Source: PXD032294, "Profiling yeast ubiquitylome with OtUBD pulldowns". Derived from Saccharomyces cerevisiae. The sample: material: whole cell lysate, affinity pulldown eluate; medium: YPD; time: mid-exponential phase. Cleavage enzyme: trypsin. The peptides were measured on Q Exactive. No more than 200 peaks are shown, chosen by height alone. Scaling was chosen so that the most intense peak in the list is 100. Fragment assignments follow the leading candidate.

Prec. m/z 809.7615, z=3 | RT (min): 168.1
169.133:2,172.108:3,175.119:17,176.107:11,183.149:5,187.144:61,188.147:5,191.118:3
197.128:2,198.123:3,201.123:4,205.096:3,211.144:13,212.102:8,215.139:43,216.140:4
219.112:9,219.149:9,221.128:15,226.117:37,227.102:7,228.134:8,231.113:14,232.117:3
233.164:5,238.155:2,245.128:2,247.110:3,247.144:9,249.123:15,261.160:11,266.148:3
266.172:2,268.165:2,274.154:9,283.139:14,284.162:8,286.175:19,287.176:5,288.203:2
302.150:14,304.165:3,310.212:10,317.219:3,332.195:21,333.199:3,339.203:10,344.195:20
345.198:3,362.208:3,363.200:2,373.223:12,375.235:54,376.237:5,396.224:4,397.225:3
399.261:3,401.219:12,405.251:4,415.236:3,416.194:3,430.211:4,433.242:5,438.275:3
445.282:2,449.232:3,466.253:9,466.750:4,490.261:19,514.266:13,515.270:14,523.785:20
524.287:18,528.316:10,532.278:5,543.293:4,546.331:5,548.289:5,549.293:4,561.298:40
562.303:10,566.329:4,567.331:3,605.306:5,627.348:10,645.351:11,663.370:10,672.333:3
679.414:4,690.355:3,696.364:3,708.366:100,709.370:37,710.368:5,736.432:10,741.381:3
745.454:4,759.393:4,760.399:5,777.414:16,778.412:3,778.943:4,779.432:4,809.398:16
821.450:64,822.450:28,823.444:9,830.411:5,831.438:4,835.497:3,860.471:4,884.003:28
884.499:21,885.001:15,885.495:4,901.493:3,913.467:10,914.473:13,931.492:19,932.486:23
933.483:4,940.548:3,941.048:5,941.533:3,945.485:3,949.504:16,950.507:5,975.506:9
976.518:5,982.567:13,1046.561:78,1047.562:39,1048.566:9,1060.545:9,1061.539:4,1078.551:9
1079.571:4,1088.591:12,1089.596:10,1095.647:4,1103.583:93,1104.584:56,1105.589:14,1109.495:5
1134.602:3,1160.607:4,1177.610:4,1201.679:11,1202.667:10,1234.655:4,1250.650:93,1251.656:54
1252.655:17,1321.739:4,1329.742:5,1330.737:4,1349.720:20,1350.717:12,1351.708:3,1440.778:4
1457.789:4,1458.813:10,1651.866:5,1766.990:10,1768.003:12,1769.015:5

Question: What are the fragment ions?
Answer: [(175.119, "y1"), (191.118, "FA-CO internal"), (198.123, "PQ-CO internal"), (201.123, "LS internal"), (205.096, "GF internal"), (212.102, "NP internal"), (219.112, "FA internal"), (219.149, "FV-CO internal"), (221.128, "a2"), (226.117, "PQ internal"), (228.134, "IN internal"), (231.113, "b2-H2O"), (232.117, "b2-H2O isotope"), (233.164, "LF-CO internal"), (247.144, "FV internal"), (249.123, "b2"), (261.160, "LF internal"), (283.139, "GPQ internal"), (288.203, "y2"), (302.150, "PGF internal"), (304.165, "GFV internal"), (332.195, "LFA internal"), (333.199, "LFA internal isotope"), (339.203, "PQL internal"), (344.195, "b3-H2O"), (345.198, "b3-H2O isotope"), (362.208, "b3"), (375.235, "y3"), (376.237, "y3 isotope"), (396.224, "GPQL internal"), (397.225, "GPQL internal isotope"), (401.219, "PGFV internal"), (416.194, "NPGF internal"), (430.211, "FGPQ internal"), (466.253, "y8-H2O++"), (466.750, "y8-H2O++ isotope"), (490.261, "y4"), (515.270, "y9-NH3++"), (523.785, "y9++"), (524.287, "y9++ isotope"), (532.278, "b5-H2O"), (543.293, "y5-H2O"), (548.289, "PGFVF internal"), (561.298, "y5"), (562.303, "y5 isotope"), (605.306, "PGFVFG internal"), (663.370, "b6"), (672.333, "PQLFAD internal"), (690.355, "y6-H2O"), (708.366, "y6"), (709.370, "y6 isotope"), (710.368, "y6 2nd isotope"), (777.414, "b7"), (778.412, "b7 isotope"), (821.450, "y7"), (822.450, "y7 isotope"), (931.492, "b9"), (932.486, "y8-NH3"), (933.483, "y8-NH3 isotope"), (949.504, "y8"), (950.507, "y8 isotope"), (1046.561, "y9"), (1047.562, "y9 isotope"), (1048.566, "y9 2nd isotope"), (1060.545, "b10-H2O"), (1078.551, "b10"), (1103.583, "y10"), (1104.584, "y10 isotope"), (1105.589, "y10 2nd isotope"), (1160.607, "b11-NH3"), (1250.650, "y11"), (1251.656, "y11 isotope"), (1252.655, "y11 2nd isotope"), (1349.720, "y12"), (1350.717, "y12 isotope")]

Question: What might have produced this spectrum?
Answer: FTLSTINPGFVFGPQLFADSLR
ID confidence: 99%
Next best: none
Looks chimeric with: TLAFLIPLVQQIIDDKQTAGLK (3+, m/z 809.14): b2 215.139, b3 286.175, y3 317.219, b4 433.242, b5 546.331, y7 745.454, y9 975.506, y10 1088.591, y11 1201.679, y12 1329.742, y13 1457.789, y16 1766.990